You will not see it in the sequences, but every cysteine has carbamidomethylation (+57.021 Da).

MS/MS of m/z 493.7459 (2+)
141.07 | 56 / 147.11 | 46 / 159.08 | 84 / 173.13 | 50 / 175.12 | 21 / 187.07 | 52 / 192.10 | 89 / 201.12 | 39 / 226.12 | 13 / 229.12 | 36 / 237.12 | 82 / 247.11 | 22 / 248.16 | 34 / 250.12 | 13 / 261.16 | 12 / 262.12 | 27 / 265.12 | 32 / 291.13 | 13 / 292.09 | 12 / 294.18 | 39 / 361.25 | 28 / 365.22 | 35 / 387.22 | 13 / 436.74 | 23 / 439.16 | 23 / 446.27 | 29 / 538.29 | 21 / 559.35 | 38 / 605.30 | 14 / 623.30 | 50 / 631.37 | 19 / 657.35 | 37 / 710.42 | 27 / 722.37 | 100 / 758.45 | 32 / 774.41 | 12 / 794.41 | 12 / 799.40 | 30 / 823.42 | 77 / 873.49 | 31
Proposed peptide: YTVEEAFK (high)
Chemical formula: C46H67N9O15
Calculated monoisotopic mass: 985.4757 Da
Bonds covered: 6 of 7
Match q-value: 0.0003
Measured neutral mass: 985.477 Da
Fragment annotation: {"147.11": "y1", "237.12": "a2", "247.11": "b2-H2O", "265.12": "b2", "294.18": "y2", "365.22": "y3", "605.30": "y5-H2O", "623.30": "y5", "722.37": "y6", "823.42": "y7"}

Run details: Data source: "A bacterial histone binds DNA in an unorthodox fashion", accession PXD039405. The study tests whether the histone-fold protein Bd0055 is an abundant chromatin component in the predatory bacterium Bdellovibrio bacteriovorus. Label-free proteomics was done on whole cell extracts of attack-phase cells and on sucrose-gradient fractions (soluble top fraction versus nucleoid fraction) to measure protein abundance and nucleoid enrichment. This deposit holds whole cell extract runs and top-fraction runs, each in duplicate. Conditions of this sample: organism: Bdellovibrio bacteriovorus; material: cells; extract: whole cell extract; method: Q Exactive, HCD, 120 min gradient. Proteins were proteolysed with trypsin. Ions fragmented via HCD.